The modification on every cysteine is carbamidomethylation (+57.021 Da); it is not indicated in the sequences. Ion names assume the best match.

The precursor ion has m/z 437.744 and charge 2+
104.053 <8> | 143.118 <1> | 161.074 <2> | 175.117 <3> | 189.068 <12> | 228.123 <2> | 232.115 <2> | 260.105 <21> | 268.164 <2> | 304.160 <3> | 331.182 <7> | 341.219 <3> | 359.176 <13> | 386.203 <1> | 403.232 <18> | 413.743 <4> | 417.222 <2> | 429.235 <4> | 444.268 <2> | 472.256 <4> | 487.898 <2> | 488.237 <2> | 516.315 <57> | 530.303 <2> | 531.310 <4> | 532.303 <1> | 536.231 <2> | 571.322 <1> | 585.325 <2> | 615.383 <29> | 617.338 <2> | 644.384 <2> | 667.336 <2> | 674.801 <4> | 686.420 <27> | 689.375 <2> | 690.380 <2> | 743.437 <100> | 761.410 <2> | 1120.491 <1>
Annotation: imm. M (104.05), a2 (161.07), y1 (175.12), b2 (189.07), a3 (232.12), b3 (260.11), y2 (304.16), internal GAVL (341.22), b4 (359.18), y3-17 (386.20), y3 (403.23), precursor-17^2 (429.24), b5 (472.26), y4 (516.32), b6 (571.32), y5 (615.38), y6 (686.42), y7 (743.44)
Proposed sequence: MGAVLVER
P(correct): 0.99
Intensity explained: 86%; Order not fixed by the main ion series: none

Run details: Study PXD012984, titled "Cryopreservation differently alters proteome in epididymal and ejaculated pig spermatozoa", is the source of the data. The biological material was derived from Sus scrofa domesticus. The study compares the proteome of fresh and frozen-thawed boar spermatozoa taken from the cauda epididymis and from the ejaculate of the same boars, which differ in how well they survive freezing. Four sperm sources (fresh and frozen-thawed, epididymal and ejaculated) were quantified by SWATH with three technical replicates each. The sample: material: spermatozoa. Digested with trypsin. The instrument used was TripleTOF 5600.